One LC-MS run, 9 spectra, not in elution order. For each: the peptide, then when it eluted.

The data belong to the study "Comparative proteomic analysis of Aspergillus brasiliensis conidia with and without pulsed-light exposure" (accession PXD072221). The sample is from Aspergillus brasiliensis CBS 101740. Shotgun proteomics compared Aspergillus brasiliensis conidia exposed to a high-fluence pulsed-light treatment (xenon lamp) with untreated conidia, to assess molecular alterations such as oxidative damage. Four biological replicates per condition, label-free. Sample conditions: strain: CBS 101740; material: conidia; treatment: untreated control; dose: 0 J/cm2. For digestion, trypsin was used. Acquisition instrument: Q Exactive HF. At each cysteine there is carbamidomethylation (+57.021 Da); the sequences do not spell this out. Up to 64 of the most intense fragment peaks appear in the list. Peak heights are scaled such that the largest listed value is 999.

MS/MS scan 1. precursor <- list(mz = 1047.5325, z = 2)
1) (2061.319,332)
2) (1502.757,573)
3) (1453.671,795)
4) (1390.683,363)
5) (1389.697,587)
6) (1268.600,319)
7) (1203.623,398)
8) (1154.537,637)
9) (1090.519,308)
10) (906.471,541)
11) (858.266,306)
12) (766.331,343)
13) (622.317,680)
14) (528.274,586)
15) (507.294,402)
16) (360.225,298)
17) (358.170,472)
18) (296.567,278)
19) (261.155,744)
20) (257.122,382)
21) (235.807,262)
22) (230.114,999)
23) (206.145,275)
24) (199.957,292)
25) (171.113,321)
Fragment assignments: 261.16 is y2 | 360.23 is y3 | 507.29 is y4 | 622.32 is y5 | 906.47 is y8 | 1154.54 is y10 | 1453.67 is y13 | 171.11 is b2 | 528.27 is b5 | 1389.70 is y13-CH4SO | 230.11 is internal-TQ | 257.12 is internal-QQ | 358.17 is internal-TQQ
Candidate: AVTQQLGELTM(+15.99)ANVDFVNK 99%
Elution time: 67.8 minutes

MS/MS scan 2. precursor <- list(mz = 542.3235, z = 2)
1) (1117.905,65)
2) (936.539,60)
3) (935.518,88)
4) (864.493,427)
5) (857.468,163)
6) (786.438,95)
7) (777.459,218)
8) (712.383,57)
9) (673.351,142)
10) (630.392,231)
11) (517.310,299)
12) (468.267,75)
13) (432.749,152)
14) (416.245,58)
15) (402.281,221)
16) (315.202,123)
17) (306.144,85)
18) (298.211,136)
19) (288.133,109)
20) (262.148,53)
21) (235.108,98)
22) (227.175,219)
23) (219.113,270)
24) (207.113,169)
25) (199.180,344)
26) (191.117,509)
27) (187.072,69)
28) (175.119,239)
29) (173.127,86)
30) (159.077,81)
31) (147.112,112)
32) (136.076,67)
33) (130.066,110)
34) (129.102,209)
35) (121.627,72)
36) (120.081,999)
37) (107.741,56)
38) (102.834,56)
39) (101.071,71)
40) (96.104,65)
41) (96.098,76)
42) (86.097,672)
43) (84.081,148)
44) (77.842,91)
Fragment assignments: 147.11 is y1 | 315.20 is y3 | 416.25 is y4 | 673.35 is y7 | 786.44 is y8 | 857.47 is y9 | 227.18 is b2 | 298.21 is b3 | 129.10 is y1-H2O | 199.18 is a2 | 84.08 is immonium K-NH3 | 86.10 is immonium L/I
Candidate: LIALGAETPAK 99%
Probable second peptide in the scan: FASFIDKVR (2+), giving 175.12 is y1 | 219.11 is b2 | 306.14 is b3 | 402.28 is y3 | 517.31 is y4 | 630.39 is y5 | 777.46 is y6 | 864.49 is y7
Elution time: 37.3 minutes

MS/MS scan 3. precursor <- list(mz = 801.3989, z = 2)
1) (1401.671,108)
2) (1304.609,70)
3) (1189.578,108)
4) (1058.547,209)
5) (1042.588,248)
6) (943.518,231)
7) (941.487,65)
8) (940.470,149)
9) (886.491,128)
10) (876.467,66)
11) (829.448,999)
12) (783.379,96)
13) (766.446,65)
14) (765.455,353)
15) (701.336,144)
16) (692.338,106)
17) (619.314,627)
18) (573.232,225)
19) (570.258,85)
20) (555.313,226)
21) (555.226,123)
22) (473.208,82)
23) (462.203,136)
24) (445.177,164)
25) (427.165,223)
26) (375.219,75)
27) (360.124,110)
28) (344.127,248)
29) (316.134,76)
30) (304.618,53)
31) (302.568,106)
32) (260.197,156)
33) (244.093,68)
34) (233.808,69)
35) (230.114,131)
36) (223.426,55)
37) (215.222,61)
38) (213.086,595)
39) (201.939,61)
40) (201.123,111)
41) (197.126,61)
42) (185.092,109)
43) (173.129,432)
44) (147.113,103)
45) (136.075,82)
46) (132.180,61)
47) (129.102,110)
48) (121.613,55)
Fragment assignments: 147.11 is y1 | 260.20 is y2 | 375.22 is y3 | 619.31 is y5 | 829.45 is y7 | 1058.55 is y9 | 1189.58 is y10 | 1304.61 is y11 | 1401.67 is y12 | 701.34 is y12 2+ | 201.12 is b2 | 129.10 is y1-H2O | 555.31 is y5-CH4SO | 940.47 is y8-NH3 | 692.34 is y12-H2O 2+ | 173.13 is a2 | 185.09 is internal-PD-CO | 213.09 is internal-PD | 230.11 is internal-TQ | 344.13 is internal-PDM | 360.12 is internal-PM(+15.99)D | 445.18 is internal-PDMT | 473.21 is internal-LPM(+15.99)D | 570.26 is internal-PLPM(+15.99)D | 573.23 is internal-PDMTQ
Candidate: SLPDMTQPLPM(+15.99)DIK 99%
Probable second peptide in the scan: AGDESVVGPTTELLGR (2+), giving 244.09 is b3 | 886.49 is y8 | 943.52 is y9 | 1042.59 is y10
Elution time: 58.1 minutes

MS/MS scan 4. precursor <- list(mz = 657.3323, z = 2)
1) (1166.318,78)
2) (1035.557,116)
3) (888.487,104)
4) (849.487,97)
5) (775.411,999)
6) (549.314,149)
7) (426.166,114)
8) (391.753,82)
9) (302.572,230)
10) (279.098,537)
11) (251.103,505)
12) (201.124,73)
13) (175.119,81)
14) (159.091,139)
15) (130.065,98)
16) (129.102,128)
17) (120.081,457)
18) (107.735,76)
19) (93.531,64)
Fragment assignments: 175.12 is y1 | 549.31 is y4 | 775.41 is y6 | 888.49 is y7 | 1035.56 is y8 | 279.10 is b2 | 426.17 is b3 | 251.10 is a2 | 120.08 is immonium F
Candidate: DYFLPEFLNR 99%
Elution time: 82.3 minutes

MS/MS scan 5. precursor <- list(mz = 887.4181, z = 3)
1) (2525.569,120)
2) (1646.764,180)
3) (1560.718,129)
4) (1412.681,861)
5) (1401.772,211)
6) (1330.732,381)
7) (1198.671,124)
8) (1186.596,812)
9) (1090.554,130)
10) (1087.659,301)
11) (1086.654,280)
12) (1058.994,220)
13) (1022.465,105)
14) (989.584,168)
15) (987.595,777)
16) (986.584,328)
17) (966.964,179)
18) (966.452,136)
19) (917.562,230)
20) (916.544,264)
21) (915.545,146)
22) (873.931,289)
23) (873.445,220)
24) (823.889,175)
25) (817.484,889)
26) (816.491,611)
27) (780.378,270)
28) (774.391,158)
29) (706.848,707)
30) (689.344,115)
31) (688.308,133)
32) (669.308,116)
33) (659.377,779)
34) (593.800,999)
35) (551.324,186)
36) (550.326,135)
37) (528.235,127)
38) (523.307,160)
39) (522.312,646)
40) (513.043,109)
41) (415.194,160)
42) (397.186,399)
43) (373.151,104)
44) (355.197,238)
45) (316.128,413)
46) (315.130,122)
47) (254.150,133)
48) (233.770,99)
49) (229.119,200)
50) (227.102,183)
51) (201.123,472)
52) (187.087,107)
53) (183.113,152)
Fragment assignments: 522.31 is y4 | 659.38 is y5 | 774.39 is y6 | 1186.60 is y10 | 593.80 is y10 2+ | 1412.68 is y12 | 706.85 is y12 2+ | 780.38 is y13 2+ | 1646.76 is y14 | 823.89 is y14 2+ | 873.45 is y15 2+ | 966.45 is y17 2+ | 1058.99 is y19 2+ | 229.12 is b2 | 415.19 is b3 | 397.19 is b3-H2O | 201.12 is a2 | 227.10 is internal-PE | 315.13 is internal-EGQ | 316.13 is internal-WE | 373.15 is internal-WEG
Candidate: EVWEGQGEVSFPEPSEVDHPLHR 99%
Elution time: 54.7 minutes

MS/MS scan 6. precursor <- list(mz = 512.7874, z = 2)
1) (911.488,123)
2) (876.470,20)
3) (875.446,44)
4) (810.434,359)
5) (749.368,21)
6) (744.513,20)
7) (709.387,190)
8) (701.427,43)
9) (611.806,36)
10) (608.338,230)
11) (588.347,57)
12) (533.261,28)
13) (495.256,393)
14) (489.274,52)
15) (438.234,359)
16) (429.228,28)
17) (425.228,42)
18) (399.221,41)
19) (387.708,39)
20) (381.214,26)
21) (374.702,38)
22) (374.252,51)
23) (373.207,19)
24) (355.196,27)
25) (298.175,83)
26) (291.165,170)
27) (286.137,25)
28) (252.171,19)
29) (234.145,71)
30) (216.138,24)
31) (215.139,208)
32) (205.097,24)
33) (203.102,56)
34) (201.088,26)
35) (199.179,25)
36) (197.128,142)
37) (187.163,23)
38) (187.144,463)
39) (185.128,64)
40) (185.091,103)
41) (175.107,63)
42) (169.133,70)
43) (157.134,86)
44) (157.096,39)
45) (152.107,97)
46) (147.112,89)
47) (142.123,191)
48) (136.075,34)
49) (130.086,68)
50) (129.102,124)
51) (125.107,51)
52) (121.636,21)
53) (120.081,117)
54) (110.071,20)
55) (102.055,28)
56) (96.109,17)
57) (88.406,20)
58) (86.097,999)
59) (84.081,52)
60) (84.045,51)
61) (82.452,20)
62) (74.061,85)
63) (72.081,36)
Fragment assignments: 147.11 is y1 | 234.15 is y2 | 291.17 is y3 | 438.23 is y4 | 495.26 is y5 | 608.34 is y6 | 709.39 is y7 | 355.20 is y7 2+ | 810.43 is y8 | 911.49 is y9 | 215.14 is b2 | 129.10 is y1-H2O | 130.09 is y1-NH3 | 197.13 is b2-H2O | 298.18 is b3-H2O | 399.22 is b4-H2O | 187.14 is a2 | 175.11 is internal-TT-CO | 185.09 is internal-TT-H2O | 203.10 is internal-TT | 205.10 is internal-GF | 373.21 is internal-TTIG | 74.06 is immonium T | 84.08 is immonium K-NH3 | 86.10 is immonium L/I | 120.08 is immonium F
Candidate: LTTTIGFGSK 99%
Elution time: 38.0 minutes

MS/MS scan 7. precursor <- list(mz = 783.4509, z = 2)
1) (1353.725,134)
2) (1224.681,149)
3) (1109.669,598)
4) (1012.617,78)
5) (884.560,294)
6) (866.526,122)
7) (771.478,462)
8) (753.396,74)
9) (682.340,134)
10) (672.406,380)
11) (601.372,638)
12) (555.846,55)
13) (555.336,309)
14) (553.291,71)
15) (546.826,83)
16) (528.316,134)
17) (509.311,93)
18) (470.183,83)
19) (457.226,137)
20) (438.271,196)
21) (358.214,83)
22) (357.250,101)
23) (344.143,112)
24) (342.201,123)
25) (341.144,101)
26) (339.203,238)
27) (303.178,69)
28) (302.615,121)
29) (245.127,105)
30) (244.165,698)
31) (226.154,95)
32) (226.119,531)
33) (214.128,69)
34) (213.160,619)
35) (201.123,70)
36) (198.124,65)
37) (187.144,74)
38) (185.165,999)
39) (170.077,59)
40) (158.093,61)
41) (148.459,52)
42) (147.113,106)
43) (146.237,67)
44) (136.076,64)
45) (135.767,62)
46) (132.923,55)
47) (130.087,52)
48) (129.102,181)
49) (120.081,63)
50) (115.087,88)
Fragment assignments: 147.11 is y1 | 244.17 is y2 | 357.25 is y3 | 601.37 is y5 | 672.41 is y6 | 771.48 is y7 | 884.56 is y8 | 1012.62 is y9 | 1109.67 is y10 | 555.34 is y10 2+ | 1224.68 is y11 | 1353.73 is y12 | 213.16 is b2 | 342.20 is b3 | 457.23 is b4 | 682.34 is b6 | 129.10 is y1-H2O | 130.09 is y1-NH3 | 226.15 is y2-H2O | 546.83 is y10-NH3 2+ | 185.17 is a2 | 198.12 is internal-PQ-CO | 226.12 is internal-PQ | 245.13 is internal-PF | 339.20 is internal-PQI | 341.14 is internal-DPQ | 344.14 is internal-VED | 358.21 is internal-PFL | 438.27 is internal-PQIV | 509.31 is internal-PQIVA | 120.08 is immonium F
Candidate: LVEDPQIVAPFLPK 99%
Elution time: 78.3 minutes

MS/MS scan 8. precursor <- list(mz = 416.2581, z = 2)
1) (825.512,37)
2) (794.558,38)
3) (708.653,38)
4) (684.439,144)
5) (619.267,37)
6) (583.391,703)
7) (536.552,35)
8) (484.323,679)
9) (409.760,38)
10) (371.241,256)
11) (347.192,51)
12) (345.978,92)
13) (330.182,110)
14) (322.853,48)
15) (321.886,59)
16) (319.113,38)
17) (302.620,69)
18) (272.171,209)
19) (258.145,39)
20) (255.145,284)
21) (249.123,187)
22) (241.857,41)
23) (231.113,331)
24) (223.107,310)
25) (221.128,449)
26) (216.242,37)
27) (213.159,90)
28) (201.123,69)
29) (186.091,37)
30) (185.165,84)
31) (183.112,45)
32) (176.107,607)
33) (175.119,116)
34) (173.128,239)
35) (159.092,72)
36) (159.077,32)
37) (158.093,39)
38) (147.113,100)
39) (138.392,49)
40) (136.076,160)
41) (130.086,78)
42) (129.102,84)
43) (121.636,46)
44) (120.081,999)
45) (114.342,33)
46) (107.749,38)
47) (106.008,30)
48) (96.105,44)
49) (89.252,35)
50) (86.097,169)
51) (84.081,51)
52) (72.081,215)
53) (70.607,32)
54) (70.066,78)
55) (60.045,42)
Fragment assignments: 175.12 is y1 | 272.17 is y2 | 371.24 is y3 | 484.32 is y4 | 583.39 is y5 | 684.44 is y6 | 249.12 is b2 | 158.09 is y1-NH3 | 255.15 is y2-NH3 | 231.11 is b2-H2O | 330.18 is b3-H2O | 221.13 is a2 | 173.13 is internal-TV-CO | 183.11 is internal-TV-H2O | 185.17 is internal-VL-CO | 201.12 is internal-TV | 213.16 is internal-VL | 70.07 is immonium P | 72.08 is immonium V | 86.10 is immonium L/I | 120.08 is immonium F
Candidate: FTVLVPR 99%
Elution time: 44.8 minutes

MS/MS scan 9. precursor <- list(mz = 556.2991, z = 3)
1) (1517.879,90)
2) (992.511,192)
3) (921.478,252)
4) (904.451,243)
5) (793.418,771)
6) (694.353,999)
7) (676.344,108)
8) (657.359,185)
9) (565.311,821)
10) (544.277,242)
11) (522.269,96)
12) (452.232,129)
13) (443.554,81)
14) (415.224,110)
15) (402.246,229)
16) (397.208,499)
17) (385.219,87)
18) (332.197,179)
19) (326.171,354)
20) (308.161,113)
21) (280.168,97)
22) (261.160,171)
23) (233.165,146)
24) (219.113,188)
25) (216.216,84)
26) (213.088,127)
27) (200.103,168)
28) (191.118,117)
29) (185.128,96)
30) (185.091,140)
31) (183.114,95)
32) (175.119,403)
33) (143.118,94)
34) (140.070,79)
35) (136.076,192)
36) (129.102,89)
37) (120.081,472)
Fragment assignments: 175.12 is y1 | 402.25 is y3 | 565.31 is y4 | 694.35 is y5 | 793.42 is y6 | 397.21 is y6 2+ | 921.48 is y7 | 992.51 is y8 | 415.22 is b4 | 385.22 is y3-NH3 | 676.34 is y5-H2O | 904.45 is y7-NH3 | 452.23 is y7-H2O 2+ | 213.09 is b2-H2O | 326.17 is b3-H2O | 544.28 is b5-H2O | 657.36 is b6-H2O | 185.13 is internal-LA | 191.12 is internal-AF-CO | 200.10 is internal-AQ | 219.11 is internal-AF | 233.17 is internal-FL-CO | 261.16 is internal-FL | 332.20 is internal-LAF | 120.08 is immonium F | 136.08 is immonium Y
Candidate: ETLAFLAQVEYNLR 99%
Elution time: 82.2 minutes